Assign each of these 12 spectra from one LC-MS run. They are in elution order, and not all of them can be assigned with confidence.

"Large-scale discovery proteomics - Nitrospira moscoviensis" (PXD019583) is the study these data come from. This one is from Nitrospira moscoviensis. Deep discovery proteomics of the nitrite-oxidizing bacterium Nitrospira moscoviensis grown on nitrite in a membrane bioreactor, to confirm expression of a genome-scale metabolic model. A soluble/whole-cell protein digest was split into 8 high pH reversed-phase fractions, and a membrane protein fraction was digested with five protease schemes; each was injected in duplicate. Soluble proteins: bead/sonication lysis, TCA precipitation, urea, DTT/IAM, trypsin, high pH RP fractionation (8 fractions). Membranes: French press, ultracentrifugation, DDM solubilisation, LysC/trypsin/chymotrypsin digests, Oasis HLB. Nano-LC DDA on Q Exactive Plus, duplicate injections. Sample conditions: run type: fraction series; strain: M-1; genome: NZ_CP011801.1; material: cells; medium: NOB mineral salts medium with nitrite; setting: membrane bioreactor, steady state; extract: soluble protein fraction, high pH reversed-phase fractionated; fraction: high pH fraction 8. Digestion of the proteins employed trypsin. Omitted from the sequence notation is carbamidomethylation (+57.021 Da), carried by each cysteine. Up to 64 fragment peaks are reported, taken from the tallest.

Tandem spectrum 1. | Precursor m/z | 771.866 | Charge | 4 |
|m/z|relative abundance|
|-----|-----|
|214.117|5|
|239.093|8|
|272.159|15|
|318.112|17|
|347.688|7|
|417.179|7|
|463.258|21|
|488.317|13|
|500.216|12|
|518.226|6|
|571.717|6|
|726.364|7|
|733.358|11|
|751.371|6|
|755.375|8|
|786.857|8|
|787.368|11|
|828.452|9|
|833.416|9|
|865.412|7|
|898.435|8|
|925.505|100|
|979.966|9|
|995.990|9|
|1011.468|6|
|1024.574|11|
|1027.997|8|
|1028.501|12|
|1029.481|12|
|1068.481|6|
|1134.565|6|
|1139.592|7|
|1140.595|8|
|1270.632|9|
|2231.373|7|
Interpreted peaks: 787.37 y6 | 1011.47 y8 | 1068.48 y9 | 786.86 y15 2+ | 1028.00 y21 2+ | 751.37 b7 | 898.44 b8 | 1029.48 b9 | 995.99 y21-CH4SO 2+ | 733.36 b7-H2O | 1028.50 b22-NH3 2+
Leading candidate: THTNPLSFMPSAAGVGSAAAFGHSAEHM(+15.99)KR at M+1
Confidence in the match: tentative
Measured neutral mass: 3083.435 Da (M+1 peak)

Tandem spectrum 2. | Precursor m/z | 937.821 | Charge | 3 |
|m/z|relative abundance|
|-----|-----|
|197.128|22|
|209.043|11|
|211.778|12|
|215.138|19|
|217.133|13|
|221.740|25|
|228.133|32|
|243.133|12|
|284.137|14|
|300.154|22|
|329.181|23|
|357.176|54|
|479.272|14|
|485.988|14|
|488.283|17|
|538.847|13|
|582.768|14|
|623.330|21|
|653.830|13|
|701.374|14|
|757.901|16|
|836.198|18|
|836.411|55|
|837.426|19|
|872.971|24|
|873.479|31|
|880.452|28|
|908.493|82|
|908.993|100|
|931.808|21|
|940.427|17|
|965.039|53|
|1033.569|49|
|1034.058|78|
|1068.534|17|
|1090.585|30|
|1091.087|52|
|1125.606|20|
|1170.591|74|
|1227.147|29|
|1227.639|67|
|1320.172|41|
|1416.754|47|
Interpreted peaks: 488.28 y4 | 1416.75 y12 | 872.97 y15 2+ | 908.49 y16 2+ | 965.04 y17 2+ | 1033.57 y18 2+ | 1090.59 y19 2+ | 1170.59 y20 2+ | 1227.15 y21 2+ | 1320.17 y23 2+ | 880.45 y23 3+ | 228.13 b3 | 357.18 b4 | 1068.53 b20 2+ | 329.18 a4 | 215.14 internal EI-CO | 243.13 internal EI | 300.15 internal GEI | 873.48 y15 2+ isotope | 908.99 y16 2+ isotope | 1091.09 y19 2+ isotope | 1227.64 y21 2+ isotope
Leading candidate: AVGEICNHLAATRPTAVNLFWAIER at M+2
Confidence in the match: confident
Bond coverage: 12 of 24; From protein: Methylthioribose-1-phosphate isomerase (mtnA, A0A0K2GCA0); Measured neutral mass: 2810.441 Da (M+2 peak)

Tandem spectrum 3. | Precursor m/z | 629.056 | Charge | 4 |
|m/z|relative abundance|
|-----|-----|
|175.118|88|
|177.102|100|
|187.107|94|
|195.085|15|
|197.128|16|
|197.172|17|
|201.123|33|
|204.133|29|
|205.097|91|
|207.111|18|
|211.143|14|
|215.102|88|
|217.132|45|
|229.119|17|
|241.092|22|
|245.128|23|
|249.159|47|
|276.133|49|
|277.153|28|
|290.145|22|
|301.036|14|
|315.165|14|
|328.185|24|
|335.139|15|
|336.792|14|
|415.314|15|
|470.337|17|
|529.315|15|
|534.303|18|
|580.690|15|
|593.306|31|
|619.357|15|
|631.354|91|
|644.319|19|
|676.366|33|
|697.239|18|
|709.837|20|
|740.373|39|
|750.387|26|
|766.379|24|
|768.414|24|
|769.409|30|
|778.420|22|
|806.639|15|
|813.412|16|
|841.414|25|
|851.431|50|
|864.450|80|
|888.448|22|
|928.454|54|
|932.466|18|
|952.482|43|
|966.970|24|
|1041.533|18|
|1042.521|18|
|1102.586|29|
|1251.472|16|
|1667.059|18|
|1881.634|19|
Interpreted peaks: 175.12 y1 | 750.39 y7 | 851.43 y8 | 952.48 y9 | 709.84 y14 2+ | 766.38 y15 2+ | 888.45 y17 2+ | 277.15 b2 | 249.16 a2
Leading candidate: LYMTPMPFLNGGTHTTGSGLNFR at M+1
Confidence in the match: fairly confident
Bond coverage: 8 of 22; From protein: Plastocyanin-like domain-containing protein (NITMOv2_3660, A0A0K2GHG0); Measured neutral mass: 2512.195 Da (M+1 peak)

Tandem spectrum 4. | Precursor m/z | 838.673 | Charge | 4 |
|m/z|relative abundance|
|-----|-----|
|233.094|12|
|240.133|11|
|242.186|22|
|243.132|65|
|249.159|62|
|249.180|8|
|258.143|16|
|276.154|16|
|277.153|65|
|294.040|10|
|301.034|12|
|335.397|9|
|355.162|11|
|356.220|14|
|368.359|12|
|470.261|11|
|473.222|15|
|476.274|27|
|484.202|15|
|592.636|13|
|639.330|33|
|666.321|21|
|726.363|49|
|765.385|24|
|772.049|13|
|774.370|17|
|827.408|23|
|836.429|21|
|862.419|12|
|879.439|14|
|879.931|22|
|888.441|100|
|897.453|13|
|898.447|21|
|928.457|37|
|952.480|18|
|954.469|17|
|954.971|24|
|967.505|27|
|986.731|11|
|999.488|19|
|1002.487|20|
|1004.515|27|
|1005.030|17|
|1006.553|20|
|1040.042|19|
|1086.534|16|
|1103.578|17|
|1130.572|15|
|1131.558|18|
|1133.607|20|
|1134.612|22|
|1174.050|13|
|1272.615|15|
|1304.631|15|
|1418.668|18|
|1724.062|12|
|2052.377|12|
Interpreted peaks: 276.15 y2 | 476.27 y4 | 639.33 y5 | 726.36 y6 | 827.41 y7 | 928.46 y8 | 999.49 y9 | 1086.53 y10 | 1272.62 y11 | 243.13 b2 | 356.22 b3 | 967.51 b8 | 1130.57 b9 | 898.45 b15 2+ | 954.97 b16 2+ | 1004.52 b17 2+ | 1040.04 b18 2+ | 258.14 y2-H2O | 1304.63 b23-NH3 2+ | 355.16 internal PEQ | 484.20 internal PEQE
Leading candidate: IELKPEQEYIVDNSHLVAWSATTSYSIEK at M+1
Confidence in the match: confident
Bond coverage: 16 of 28; From protein: TIGR00266 family protein (NITMOv2_4561, A0A0K2GJ25); Measured neutral mass: 3350.663 Da (M+1 peak)

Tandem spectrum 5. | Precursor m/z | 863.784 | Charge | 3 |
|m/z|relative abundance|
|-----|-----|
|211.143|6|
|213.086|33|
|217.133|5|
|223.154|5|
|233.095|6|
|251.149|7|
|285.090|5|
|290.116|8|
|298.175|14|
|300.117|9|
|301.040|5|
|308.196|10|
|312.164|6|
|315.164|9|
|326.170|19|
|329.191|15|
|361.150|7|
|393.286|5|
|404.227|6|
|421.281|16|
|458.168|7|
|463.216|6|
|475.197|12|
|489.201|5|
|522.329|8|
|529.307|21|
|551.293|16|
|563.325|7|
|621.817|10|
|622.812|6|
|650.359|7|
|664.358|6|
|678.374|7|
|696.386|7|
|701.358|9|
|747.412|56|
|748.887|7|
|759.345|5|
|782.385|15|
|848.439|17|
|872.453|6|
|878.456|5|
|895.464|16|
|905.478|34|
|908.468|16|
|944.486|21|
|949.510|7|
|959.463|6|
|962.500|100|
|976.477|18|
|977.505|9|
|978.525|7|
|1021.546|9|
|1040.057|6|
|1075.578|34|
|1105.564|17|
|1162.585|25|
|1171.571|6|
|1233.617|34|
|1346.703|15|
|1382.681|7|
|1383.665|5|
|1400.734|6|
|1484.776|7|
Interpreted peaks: 329.19 y3 | 529.31 y5 | 701.36 y7 | 976.48 y9 | 1162.59 y11 | 1233.62 y12 | 1346.70 y13 | 315.16 b3 | 977.51 b9 | 1105.56 b10 | 621.82 b11 2+ | 944.49 b17 2+ | 312.16 y3-NH3 | 959.46 y9-NH3 | 748.89 b14-NH3 2+ | 949.51 a9 | 298.18 internal VTP | 463.22 internal DYAL
Leading candidate: KADYALMALQHIASVQFGDVTPGR at M+1
Confidence in the match: fairly confident
Bond coverage: 10 of 23; From protein: Putative Transcription factor IscR (NITMOv2_4318, A0A0K2GIK0); Measured neutral mass: 2588.330 Da (M+1 peak)

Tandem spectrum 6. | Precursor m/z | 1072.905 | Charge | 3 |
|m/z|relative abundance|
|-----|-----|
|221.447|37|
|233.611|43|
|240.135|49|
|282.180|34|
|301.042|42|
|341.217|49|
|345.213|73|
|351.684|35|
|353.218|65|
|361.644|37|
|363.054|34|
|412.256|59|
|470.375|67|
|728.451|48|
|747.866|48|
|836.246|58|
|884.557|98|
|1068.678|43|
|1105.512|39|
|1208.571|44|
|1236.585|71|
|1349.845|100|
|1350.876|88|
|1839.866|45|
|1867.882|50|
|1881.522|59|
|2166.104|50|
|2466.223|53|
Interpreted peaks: 345.21 y3 | 884.56 y9 | 1068.68 y11 | 1349.85 y14 | 1236.59 b10 | 240.14 internal APA | 282.18 internal PAI | 341.22 internal ALGV | 353.22 internal APAI
Leading candidate: IADRPQNFYMIGSMGNAPAIALGVALAKPTK at M+1
Confidence in the match: tentative
Measured neutral mass: 3215.693 Da (M+1 peak)

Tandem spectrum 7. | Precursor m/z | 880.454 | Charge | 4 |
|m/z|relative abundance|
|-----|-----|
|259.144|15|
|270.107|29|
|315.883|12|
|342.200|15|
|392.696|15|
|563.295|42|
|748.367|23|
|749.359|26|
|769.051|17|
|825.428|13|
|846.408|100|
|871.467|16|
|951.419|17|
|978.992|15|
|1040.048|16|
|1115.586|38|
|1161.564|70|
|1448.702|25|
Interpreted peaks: 563.30 y5 | 749.36 y7 | 846.41 y8 | 1115.59 y11 | 270.11 b3 | 825.43 b23 3+
Leading candidate: GPDGPIETPHQLAQYLLQHAHVAVVPGEPFGSR at M+1
Confidence in the match: tentative
Measured neutral mass: 3517.787 Da (M+1 peak)

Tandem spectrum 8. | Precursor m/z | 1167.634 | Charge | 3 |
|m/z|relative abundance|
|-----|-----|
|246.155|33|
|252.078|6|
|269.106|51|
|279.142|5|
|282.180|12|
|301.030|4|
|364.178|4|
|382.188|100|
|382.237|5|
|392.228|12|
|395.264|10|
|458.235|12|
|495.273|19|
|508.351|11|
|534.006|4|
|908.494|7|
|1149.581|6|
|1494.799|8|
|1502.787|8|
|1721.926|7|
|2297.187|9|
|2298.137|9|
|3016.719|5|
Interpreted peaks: 246.16 y2 | 458.24 y4 | 908.49 y8 | 269.11 b2 | 382.19 b3 | 495.27 b4 | 364.18 b3-H2O | 282.18 internal PLA | 395.26 internal IPLA | 508.35 internal PLALL
Leading candidate: MHLIPLALLVTPNVHEAQQLSGVEIHSLPDAR at M+2
Confidence in the match: tentative
Other possibilities: MHLIPLALLVTPN(+0.98)VHEAQQLSGVEIHSLPDAR at M+1, doubtful
A deamidated peptide is hard to tell from a heavier isotope of the unmodified one.
Measured neutral mass: 3499.880 Da (M+2 peak)

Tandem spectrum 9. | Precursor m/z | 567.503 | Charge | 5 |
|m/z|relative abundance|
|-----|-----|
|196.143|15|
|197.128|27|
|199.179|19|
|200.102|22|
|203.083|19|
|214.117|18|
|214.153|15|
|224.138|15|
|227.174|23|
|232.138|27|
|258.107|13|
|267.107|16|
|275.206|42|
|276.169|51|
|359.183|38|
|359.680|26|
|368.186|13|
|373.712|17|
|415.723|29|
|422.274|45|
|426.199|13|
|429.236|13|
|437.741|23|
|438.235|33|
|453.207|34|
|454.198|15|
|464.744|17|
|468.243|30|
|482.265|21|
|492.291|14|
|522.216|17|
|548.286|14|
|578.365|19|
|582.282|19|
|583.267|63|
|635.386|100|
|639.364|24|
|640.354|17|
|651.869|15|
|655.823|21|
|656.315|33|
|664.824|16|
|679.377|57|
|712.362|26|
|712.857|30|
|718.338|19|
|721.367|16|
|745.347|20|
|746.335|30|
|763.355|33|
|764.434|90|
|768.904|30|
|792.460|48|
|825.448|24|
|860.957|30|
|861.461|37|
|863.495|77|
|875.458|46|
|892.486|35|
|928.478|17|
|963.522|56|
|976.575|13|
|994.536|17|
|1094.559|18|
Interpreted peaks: 275.21 y2 | 422.27 y3 | 578.37 y5 | 635.39 y6 | 764.43 y7 | 892.49 y8 | 963.52 y9 | 482.27 y9 2+ | 1094.56 y10 | 763.36 b6 | 664.82 b11 2+ | 721.37 b12 2+ | 373.71 y7-H2O 2+ | 875.46 y8-NH3 | 437.74 y8-H2O 2+ | 438.24 y8-NH3 2+ | 224.14 b2-H2O | 468.24 b4-NH3 | 582.28 b5-H2O | 583.27 b5-NH3 | 745.35 b6-H2O | 746.34 b6-NH3 | 655.82 b11-H2O 2+ | 656.32 b11-NH3 2+ | 712.36 b12-H2O 2+ | 712.86 b12-NH3 2+ | 768.90 b13-H2O 2+ | 825.45 b14-H2O 2+ | 860.96 b15-H2O 2+ | 861.46 b15-NH3 2+ | 214.15 a2 | 199.18 internal IL-CO | 200.10 internal AQ | 203.08 internal AM | 214.12 internal GGV | 227.17 internal IL | 258.11 internal QE | 267.11 internal EH | 276.17 internal FK | 429.24 internal LSVE | 453.21 internal SVEH | 522.22 internal KDDY
Leading candidate: QLKDDYLSVEHILLAMAQEGGVFKK at M+1
Confidence in the match: fairly confident
Bond coverage: 11 of 24; From protein: Chaperone protein ClpB (clpB, A0A0K2GCG7); Measured neutral mass: 2832.479 Da (M+1 peak)

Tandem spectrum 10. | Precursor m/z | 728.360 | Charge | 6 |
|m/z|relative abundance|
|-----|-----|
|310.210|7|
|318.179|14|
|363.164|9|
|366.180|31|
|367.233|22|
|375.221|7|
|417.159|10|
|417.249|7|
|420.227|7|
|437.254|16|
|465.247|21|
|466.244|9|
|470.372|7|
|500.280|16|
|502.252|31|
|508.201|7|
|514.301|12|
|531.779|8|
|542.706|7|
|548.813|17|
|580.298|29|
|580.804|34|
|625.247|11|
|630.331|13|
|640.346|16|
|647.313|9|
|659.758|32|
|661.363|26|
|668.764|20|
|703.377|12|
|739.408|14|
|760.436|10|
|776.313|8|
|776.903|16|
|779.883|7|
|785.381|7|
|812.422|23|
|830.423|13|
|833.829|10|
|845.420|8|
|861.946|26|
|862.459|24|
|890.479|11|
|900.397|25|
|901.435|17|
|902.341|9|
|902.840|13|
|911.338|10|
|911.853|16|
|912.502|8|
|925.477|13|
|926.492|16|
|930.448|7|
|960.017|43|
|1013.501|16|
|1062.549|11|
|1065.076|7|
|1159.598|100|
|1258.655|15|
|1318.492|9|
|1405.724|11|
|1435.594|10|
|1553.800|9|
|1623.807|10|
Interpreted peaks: 375.22 y3 | 739.41 y6 | 925.48 y7 | 1062.55 y8 | 531.78 y8 2+ | 1159.60 y9 | 580.30 y9 2+ | 1258.66 y10 | 420.23 y10 3+ | 1405.72 y11 | 703.38 y11 2+ | 776.90 y12 2+ | 812.42 y13 2+ | 861.95 y14 2+ | 960.02 y16 2+ | 640.35 y16 3+ | 1065.08 y18 2+ | 363.16 b3 | 625.25 b12 2+ | 668.76 b13 2+ | 1435.59 b14 | 508.20 b10-H2O 2+ | 1318.49 b13-H2O | 659.76 b13-H2O 2+ | 911.34 b18-H2O 2+ | 911.85 b18-NH3 2+ | 310.21 internal VLP | 318.18 internal VAF | 366.18 internal AFF | 367.23 internal PVVA | 417.16 internal SVDD | 417.25 internal VVAF | 465.25 internal VAFF | 514.30 internal PVVAF | 785.38 internal PHWNLH | 580.80 y9 2+ isotope
Leading candidate: YAQTGAHCSGSESVDDSSLAVLPIPVVAFFVPHWNLHDIK at M+1
Confidence in the match: fairly confident
Bond coverage: 16 of 39; From protein: Lipoprotein (NITMOv2_0920, A0A0K2G908); Measured neutral mass: 4364.116 Da (M+1 peak)

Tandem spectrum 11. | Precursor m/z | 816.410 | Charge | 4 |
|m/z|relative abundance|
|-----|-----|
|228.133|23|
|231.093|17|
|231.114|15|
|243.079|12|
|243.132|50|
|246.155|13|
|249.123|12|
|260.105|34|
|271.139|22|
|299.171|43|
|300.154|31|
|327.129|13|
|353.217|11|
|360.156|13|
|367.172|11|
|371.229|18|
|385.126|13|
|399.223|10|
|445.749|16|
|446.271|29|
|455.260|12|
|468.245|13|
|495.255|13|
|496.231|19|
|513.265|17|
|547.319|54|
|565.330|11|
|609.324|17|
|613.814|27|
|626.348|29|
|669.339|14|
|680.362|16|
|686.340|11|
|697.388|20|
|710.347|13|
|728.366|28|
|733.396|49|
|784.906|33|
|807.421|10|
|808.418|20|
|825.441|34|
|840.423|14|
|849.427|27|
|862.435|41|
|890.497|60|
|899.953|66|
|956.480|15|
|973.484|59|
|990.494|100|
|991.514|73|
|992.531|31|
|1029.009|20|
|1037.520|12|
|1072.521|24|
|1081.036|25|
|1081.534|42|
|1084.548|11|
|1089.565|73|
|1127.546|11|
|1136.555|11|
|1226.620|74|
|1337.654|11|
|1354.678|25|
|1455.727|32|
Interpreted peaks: 246.16 y2 | 446.27 y4 | 547.32 y5 | 733.40 y6 | 862.44 y7 | 990.49 y8 | 1089.57 y9 | 1226.62 y10 | 613.81 y10 2+ | 1354.68 y11 | 1455.73 y12 | 728.37 y12 2+ | 784.91 y13 2+ | 849.43 y14 2+ | 899.95 y15 2+ | 973.48 y16 2+ | 1037.52 y17 2+ | 1081.04 y18 2+ | 243.13 b2 | 300.15 b3 | 399.22 b4 | 513.27 b5 | 626.35 b6 | 697.39 b7 | 825.44 b8 | 1337.65 y11-NH3 | 840.42 y14-H2O 2+ | 1029.01 y17-NH3 2+ | 1072.52 y18-NH3 2+ | 1136.56 y19-NH3 2+ | 495.26 b5-H2O | 496.23 b5-NH3 | 609.32 b6-NH3 | 680.36 b7-NH3 | 808.42 b8-NH3 | 1127.55 b20-NH3 2+ | 371.23 a4 | 228.13 internal NL | 231.11 internal FT-H2O | 249.12 internal FT | 271.14 internal GVN | 299.17 internal NLA | 367.17 internal TQH | 1081.53 y18 2+ isotope
Leading candidate: LEGVNLAQM(+15.99)QSQFTELTQHVQEWTSLAR at M+2
Confidence in the match: fairly confident
Bond coverage: 23 of 27; From protein: Putative dCTP deaminase (NITMOv2_3786, A0A0K2GHR9); Measured neutral mass: 3261.611 Da (M+2 peak)

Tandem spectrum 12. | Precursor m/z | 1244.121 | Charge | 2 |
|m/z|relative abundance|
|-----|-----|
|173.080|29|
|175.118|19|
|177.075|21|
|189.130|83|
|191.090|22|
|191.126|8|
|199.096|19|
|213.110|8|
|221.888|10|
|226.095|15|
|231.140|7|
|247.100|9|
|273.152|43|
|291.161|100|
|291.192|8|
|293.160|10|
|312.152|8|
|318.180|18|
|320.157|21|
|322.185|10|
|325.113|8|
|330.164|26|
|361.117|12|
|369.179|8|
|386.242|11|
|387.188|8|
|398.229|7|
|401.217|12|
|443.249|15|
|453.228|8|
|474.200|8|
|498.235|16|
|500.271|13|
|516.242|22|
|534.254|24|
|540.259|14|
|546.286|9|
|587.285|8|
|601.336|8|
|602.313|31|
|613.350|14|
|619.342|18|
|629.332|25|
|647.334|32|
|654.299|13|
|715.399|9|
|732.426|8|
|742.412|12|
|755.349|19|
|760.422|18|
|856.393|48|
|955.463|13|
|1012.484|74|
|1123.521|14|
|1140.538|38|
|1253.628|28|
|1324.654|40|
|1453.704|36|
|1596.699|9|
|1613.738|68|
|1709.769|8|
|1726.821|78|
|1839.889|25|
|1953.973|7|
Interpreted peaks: 175.12 y1 | 322.19 y2 | 453.23 y3 | 540.26 y4 | 654.30 y5 | 755.35 y6 | 856.39 y7 | 955.46 y8 | 1012.48 y9 | 1140.54 y10 | 1253.63 y11 | 1324.65 y12 | 1453.70 y13 | 1613.74 y14 | 1726.82 y15 | 1839.89 y16 | 318.18 b3 | 534.25 b5 | 647.33 b6 | 760.42 b7 | 1123.52 y10-NH3 | 1596.70 y14-NH3 | 1709.77 y15-NH3 | 401.22 b4-H2O | 516.24 b5-H2O | 629.33 b6-H2O | 742.41 b7-H2O | 619.34 a6 | 732.43 a7 | 312.15 internal LTD-H2O | 330.16 internal LTD | 361.12 internal CEA | 387.19 internal GLTD | 443.25 internal LTDL | 474.20 internal LCEA
Leading candidate: FGLTDLILCEALQGVTTNSMFR at M+1
Confidence in the match: confident
Bond coverage: 18 of 21; From protein: Ribonuclease VapC (vapC, A0A0K2GGQ0); Measured neutral mass: 2486.227 Da (M+1 peak)